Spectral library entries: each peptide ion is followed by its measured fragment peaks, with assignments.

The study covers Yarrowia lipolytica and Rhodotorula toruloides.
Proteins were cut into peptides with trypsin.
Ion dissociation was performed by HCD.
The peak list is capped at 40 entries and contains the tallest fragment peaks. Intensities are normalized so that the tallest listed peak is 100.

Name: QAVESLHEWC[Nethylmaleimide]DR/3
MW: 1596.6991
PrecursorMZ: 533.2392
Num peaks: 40
110.070 8 immonium H
148.225 4
155.081 4
175.118 11 y1
199.179 49
201.122 6
227.174 28
273.118 6 y2-17
274.187 5
303.176 4
333.191 12
374.208 5
384.177 5
403.228 6
419.698 5
432.755 5
451.757 4
476.239 10
485.695 16 y6(2+)
515.263 4
516.312 13
521.280 11
523.779 5
527.236 71 precursor-18(3+)
542.239 4 y7(2+)
585.753 18 y8(2+)
629.397 10
641.268 17 y9-18(2+)
650.274 23 y9(2+)
699.809 15 y10(2+)
704.283 10 y4
708.415 6
767.349 24
792.460 20
793.324 5
833.324 16 y5
838.386 100
864.501 11
951.473 23
970.381 7 y6
Certainty: confident

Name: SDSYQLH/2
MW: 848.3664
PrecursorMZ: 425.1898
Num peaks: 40
110.070 26 immonium H
115.049 24
131.080 16
136.075 19 immonium Y
156.076 100 y1
157.060 89
175.071 55 a2
175.118 20
178.317 30
187.142 11
203.065 61 b2
223.107 15
269.160 49 y2
272.088 15 b3-18
288.174 17
289.787 12
292.126 14 internal-YQ
308.793 27
309.128 13
345.804 13
348.850 12
364.849 13
376.812 12
379.159 27 internal-SYQ
379.208 15 y3-18
380.191 27 y3-17
382.814 33
383.149 22
388.816 12
397.221 20 y3
398.657 28
407.162 14
432.256 23
434.172 19
462.686 17
543.294 10
560.278 20 y4
561.299 25
647.316 50 y5
762.348 19 y6
Certainty: confident